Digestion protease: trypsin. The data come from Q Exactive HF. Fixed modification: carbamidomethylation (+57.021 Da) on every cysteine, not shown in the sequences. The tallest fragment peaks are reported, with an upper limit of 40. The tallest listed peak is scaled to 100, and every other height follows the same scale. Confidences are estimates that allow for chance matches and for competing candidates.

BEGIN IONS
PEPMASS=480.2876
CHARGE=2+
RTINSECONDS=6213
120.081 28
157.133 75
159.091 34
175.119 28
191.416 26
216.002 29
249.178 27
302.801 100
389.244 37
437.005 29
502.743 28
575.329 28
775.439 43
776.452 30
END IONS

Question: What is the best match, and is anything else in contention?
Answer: ALSLWLTR 0.99

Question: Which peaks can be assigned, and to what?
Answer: 175.119 -> y1+; 389.244 -> y3+; 575.329 -> y4+; 775.439 -> y6+; 157.133 -> a2+; 159.091 -> W immonium

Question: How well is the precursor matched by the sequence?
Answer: We calculate m/z 480.2873, so the error is +0.7 ppm.